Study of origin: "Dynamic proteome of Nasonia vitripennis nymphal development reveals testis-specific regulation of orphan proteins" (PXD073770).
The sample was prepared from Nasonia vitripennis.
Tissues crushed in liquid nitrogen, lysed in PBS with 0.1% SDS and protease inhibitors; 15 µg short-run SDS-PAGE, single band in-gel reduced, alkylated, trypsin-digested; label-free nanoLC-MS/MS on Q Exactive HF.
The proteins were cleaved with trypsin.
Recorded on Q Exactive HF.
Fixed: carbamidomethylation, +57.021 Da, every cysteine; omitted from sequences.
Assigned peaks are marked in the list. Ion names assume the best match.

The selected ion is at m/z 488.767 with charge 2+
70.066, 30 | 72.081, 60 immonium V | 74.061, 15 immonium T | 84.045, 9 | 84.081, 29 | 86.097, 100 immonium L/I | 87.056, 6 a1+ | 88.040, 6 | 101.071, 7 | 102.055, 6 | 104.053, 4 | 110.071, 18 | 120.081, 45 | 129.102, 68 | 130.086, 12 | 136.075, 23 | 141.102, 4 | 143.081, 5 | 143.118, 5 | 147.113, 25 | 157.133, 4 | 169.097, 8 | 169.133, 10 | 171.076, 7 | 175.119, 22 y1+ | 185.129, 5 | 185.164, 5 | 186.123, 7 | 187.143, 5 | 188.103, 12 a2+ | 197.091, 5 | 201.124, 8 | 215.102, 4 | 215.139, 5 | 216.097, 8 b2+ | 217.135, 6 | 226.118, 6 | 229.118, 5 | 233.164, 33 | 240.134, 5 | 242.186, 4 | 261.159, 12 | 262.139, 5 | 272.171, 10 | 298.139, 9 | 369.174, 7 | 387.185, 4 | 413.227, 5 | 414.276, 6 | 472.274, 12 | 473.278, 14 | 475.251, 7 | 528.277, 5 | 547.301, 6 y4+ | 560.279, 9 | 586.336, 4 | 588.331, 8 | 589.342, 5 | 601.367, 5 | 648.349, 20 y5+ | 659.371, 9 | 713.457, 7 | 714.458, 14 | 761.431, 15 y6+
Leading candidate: NTLTCIVR
Est. probability: 0.98
Alternative assignments: n/a
Monoisotopic mass: 975.5172 Da; Matched intensity: 31%; Bond coverage: 4 of 7; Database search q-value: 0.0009; Protein: Acyl-coenzyme A oxidase (A0A7M7G294); Residues: 498-505; Taxon: Nasonia vitripennis; Residues the ladder does not order: N1-T2, C5-V7